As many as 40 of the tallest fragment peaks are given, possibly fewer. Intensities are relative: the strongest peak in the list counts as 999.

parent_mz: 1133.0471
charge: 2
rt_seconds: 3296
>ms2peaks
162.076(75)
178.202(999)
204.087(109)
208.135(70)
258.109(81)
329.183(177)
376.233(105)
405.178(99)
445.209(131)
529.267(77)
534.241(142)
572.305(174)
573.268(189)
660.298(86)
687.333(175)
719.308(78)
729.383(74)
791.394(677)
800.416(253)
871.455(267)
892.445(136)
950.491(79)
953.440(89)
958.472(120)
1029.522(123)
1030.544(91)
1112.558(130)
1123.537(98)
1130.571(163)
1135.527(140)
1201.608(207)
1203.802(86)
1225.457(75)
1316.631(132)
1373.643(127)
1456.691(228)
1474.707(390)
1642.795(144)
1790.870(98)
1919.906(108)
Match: ASGKEVDIASATAGDTPAFEQSL (confidence 0.99)
PTMs: none
Formula: C96H153N25O38
Share of listed intensity explained: 58%
Bonds covered: 10 of 22
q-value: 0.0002
From protein: Uncharacterized protein (LOC112284879, A9SG80)
Protein's organism: Physcomitrium patens
Annotation:
ion	m/z
internal EQ	258.11
y3-H2O	329.18
internal FEQ	405.18
internal PAFE	445.21
b6	572.31
internal PAFEQ	573.27
internal PAFEQS	660.30
b7	687.33
y7	791.39
b8	800.42
b9	871.46
y8	892.45
b11	1029.52
b12-H2O	1112.56
b12	1130.57
y11	1135.53
b13	1201.61
b16-H2O	1456.69
b16	1474.71
b18	1642.80

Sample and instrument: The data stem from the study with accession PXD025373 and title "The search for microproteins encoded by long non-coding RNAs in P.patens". The material is from Physcomitrium patens. Recorded for this sample: material: gametophore; extract: endogenous peptides. The experiment did not involve protease digestion of the sample. The peptide ions were fragmented by HCD; the mass spectrometer was Q Exactive HF.